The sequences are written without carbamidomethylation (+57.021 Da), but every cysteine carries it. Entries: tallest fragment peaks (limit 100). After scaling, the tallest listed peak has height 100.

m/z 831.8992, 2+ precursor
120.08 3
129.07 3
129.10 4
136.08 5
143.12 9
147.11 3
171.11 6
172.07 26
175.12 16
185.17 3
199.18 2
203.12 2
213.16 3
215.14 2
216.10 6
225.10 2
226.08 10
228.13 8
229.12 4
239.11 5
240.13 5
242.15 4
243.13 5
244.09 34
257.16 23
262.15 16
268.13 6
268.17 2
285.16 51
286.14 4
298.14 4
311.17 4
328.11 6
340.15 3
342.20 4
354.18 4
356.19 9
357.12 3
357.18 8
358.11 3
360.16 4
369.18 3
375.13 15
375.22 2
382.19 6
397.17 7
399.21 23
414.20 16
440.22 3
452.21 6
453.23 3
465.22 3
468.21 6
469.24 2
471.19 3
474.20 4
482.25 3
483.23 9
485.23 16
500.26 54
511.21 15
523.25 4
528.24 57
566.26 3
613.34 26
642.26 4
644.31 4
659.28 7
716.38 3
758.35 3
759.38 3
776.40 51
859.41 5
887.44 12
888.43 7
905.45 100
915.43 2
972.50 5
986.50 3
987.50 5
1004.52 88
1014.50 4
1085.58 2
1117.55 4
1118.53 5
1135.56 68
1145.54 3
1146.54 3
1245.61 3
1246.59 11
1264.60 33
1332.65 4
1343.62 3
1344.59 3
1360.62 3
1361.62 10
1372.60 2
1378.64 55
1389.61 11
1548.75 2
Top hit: (carb)-AGLNEMVEYITHSR
Match probability: 0.99
Modifications: carbamylation on the N-terminus; Formula: C70H111N21O24S; Calculated mass: 1661.7832 Da; Error: +0.4 ppm; Protein: Serine/threonine-protein phosphatase 2A 56 kDa regulatory subunit delta isoform (PPP2R5D, Q14738); Protein positions: 147-160
Annotated peaks: 136.08 = imm Y | 143.12 = internal GL-CO | 171.11 = internal GL | 172.07 = b2 | 175.12 = y1 | 215.14 = internal IT | 216.10 = internal NE-CO | 225.10 = internal HS | 226.08 = internal NE-H2O | 228.13 = internal LN | 229.12 = internal VE | 239.11 = internal TH | 244.09 = internal NE | 257.16 = a3 | 262.15 = y2 | 285.16 = b3 | 357.12 = internal NEM-H2O | 357.18 = internal LNE | 360.16 = internal EMV | 375.13 = internal NEM | 382.19 = y3-NH3 | 399.21 = y3 | 414.20 = internal GLNE | 453.23 = y7++ | 474.20 = internal NEMV | 482.25 = y4-H2O | 483.23 = y4-NH3 | 500.26 = y4 | 511.21 = b5-NH3 | 528.24 = b5 | 613.34 = y5 | 642.26 = b6-NH3 | 659.28 = b6 | 758.35 = b7 | 759.38 = y6-NH3 | 776.40 = y6 | 887.44 = y7-H2O | 888.43 = y7-NH3 | 905.45 = y7 | 986.50 = y8-H2O | 1004.52 = y8 | 1117.55 = y9-H2O | 1118.53 = y9-NH3 | 1135.56 = y9 | 1264.60 = b11 | 1360.62 = y11-H2O | 1361.62 = y11-NH3 | 1378.64 = y11 | 1548.75 = y13

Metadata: The sample under study is from Homo sapiens. The protein sample was treated with trypsin for digestion. Ions fragmented via HCD.